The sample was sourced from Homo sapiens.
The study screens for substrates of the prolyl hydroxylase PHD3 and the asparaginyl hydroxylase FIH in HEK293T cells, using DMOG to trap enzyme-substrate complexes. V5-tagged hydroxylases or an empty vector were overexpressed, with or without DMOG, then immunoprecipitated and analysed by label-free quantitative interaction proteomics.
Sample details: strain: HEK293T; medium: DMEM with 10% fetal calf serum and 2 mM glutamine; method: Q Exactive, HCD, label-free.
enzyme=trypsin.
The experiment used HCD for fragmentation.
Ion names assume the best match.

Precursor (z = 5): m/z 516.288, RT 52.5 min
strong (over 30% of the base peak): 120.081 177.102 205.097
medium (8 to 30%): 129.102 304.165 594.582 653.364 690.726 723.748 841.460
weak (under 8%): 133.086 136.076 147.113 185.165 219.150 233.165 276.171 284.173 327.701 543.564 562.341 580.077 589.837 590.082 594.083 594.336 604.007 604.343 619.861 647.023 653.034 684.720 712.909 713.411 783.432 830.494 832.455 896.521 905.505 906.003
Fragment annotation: a2 (177.102) | F immonium (120.081) | b2 (205.097) | y1-H2O (129.102) | y19^3 (723.748) | y17^3+i (653.364) | int. GFV (304.165) | y18^3 (690.726) | b16^2 (841.460) | y17^3 (653.034) | y16^3+i (604.343) | y7 (896.521) | y1 (147.113) | y2 (284.173) | y12^2+i (713.411) | y16^2+i (906.003) | y5^2 (327.701) | y10^2 (619.861) | y12^2 (712.909) | int. FK (276.171) | y6 (783.432) | y16^3 (604.007) | b16-H2O^2 (832.455) | y16^2 (905.505) | y9^2 (562.341)
First choice: GFGFVLFKDAASVDKVLELKEHK
How sure: 99%
Molecular formula: C121H189N29O33
Bonds covered: 13 of 22
Organism: Homo sapiens
Observed mass: 2576.404 Da
Stretches of unproven order: G1-F2, G3-F4, K8-A11, S12-V13, K15-V16, L19-E21